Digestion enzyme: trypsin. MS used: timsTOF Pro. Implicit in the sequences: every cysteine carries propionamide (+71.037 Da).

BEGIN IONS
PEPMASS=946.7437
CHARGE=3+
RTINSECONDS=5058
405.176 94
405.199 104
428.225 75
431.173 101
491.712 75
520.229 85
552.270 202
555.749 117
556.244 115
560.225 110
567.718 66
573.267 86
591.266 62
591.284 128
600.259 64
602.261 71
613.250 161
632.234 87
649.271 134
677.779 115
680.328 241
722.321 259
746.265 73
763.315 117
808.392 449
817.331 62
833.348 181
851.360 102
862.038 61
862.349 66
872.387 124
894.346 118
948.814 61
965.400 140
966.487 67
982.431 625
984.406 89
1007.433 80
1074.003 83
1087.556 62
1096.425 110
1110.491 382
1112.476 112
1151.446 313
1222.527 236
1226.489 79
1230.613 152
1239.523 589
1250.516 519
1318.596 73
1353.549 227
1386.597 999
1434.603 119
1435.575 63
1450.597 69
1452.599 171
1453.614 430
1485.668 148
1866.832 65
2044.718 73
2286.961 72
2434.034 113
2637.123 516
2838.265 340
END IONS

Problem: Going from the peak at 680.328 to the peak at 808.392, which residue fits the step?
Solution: Observed 128.064, residue mass 128.059, matched to glutamine (Q).

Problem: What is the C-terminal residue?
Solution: The residue is lysine (K).

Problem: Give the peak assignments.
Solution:
405.199  y3 +EEK
552.270  y4 +F
680.328  y5 +Q
808.392  y6 +Q
982.431  y7 +C
491.712  y7^2
1110.491  y8 +Q
555.749  y8^2
1239.523  y9 +E
1386.597  y10 +F
1485.668  y11 +V
591.284  b5
722.321  b6 +M
851.360  b7 +E
965.400  b8 +N
1096.425  b9 +M
1353.549  b11 +EQ
1452.599  b12 +V
2286.961  b18
2434.034  b19 +F
1222.527  y9-17
573.267  b5-18
833.348  b7-18
1434.603  b12-18
1435.575  b12-17
405.176  internal FEQ
431.173  internal QCQ
649.271  internal PQYME
763.315  internal PQYMEN

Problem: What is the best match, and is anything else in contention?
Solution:
  TTPQYMENMEQVFEQCQQFEEK (confidence 0.99)

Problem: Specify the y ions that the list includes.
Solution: y3, y4, y5, y6, y7, y8, y9, y10 and y11.

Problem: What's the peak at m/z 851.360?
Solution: You are looking at b7 at m/z 851.360, which corresponds to the first 7 residues (TTPQYME), charge 1+.

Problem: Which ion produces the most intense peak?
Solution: The annotation at m/z 1386.597 is y10, which stands for the last 10 residues (FEQCQQFEEK), charge 1+.